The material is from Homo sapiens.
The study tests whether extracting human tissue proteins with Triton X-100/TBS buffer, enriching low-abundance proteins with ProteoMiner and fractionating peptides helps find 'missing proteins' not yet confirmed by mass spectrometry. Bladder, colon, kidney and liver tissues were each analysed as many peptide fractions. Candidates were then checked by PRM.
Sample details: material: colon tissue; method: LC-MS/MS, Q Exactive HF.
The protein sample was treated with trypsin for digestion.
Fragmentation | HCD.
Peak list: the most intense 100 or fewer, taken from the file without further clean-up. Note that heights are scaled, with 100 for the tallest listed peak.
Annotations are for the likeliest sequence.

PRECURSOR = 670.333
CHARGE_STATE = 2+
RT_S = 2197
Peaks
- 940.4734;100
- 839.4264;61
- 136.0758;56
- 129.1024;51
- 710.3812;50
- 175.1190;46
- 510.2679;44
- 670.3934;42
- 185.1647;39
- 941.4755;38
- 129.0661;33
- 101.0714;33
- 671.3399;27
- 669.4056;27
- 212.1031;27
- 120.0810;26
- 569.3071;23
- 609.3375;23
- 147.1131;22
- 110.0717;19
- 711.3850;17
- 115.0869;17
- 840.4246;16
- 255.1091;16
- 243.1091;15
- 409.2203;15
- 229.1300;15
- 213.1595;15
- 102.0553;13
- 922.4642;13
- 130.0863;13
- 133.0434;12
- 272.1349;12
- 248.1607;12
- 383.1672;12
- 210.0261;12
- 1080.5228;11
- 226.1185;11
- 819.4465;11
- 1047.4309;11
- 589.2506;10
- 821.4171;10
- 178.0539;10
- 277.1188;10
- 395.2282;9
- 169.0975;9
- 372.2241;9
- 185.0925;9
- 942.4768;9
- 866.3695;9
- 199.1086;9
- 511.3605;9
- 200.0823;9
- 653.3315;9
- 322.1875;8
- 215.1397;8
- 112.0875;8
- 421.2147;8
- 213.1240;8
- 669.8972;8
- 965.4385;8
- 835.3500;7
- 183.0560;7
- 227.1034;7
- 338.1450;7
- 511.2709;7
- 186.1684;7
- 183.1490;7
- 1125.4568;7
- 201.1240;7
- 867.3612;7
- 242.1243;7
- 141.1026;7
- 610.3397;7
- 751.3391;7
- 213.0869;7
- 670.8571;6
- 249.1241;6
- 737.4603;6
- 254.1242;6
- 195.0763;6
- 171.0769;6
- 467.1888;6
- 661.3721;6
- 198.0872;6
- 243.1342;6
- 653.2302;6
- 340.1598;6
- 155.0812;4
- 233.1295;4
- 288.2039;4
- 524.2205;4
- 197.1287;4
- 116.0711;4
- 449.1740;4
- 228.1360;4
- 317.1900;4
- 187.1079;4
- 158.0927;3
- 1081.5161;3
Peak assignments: 175.1190 is y1 +R, 322.1875 is y2 +F, 409.2203 is y3 +S, 510.2679 is y4 +T, 609.3375 is y5 +V, 710.3812 is y6 +T, 839.4264 is y7 +E, 940.4734 is y8 +T, 129.0661 is b2 +GA, 243.1091 is b3 +N, 158.0927 is y1-NH3, 821.4171 is y7-H2O, 922.4642 is y8-H2O, 383.1672 is b4-NH3, 101.0714 is a2, 102.0553 is imm. E, 112.0875 is imm. R-NH3, 120.0810 is imm. F, 511.2709 is y4 M+1, 610.3397 is y5 M+1, 711.3850 is y6 M+1, 840.4246 is y7 M+1, 941.4755 is y8 M+1, 942.4768 is y8 M+2
Best hit: GANR(cit)TETVTSFR
Confidence: 98%
Competing matches: -
Mods: citrullination on R4
Monoisotopic mass: 1338.6528 Da
Matched intensity: 42%
Bonds covered: 10 of 11
Protein match: DNA-dependent protein kinase catalytic subunit (PRKDC, P78527)
Position in protein: 3861-3872
Protein's organism: Homo sapiens
Precursor neutral mass: 1338.651 Da